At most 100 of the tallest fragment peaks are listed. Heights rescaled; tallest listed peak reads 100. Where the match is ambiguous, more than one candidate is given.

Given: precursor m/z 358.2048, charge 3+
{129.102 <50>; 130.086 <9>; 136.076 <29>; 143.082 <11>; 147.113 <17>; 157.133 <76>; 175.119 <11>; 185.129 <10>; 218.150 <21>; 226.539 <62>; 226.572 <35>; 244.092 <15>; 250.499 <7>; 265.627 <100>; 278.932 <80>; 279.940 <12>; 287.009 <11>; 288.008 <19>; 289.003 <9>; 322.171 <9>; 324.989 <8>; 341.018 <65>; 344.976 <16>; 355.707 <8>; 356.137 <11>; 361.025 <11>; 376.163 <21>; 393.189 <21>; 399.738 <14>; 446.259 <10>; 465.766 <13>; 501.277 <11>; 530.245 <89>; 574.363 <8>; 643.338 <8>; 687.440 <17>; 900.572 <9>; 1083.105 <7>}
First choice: AANELKVEAK (fairly confident, 90%)
Elemental formula: C46H81N13O16; Calculated mass: 1071.5924 Da; Precursor mass error: +0.1 ppm; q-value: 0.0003
Identified fragments: 129.102 = y1-H2O, 130.086 = y1-NH3, 143.082 = b2, 147.113 = y1, 218.150 = y2, 399.738 = y7-H2O++, 446.259 = y4, 465.766 = y8++, 687.440 = y6

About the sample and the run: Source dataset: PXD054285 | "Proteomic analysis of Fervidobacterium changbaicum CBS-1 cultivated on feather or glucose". Sample organism: Fervidobacterium changbaicum. The sample: strain: CBS-1; genome: CP026721. The peptides come from proteins digested with trypsin. Spectra were acquired on Orbitrap Exploris 480.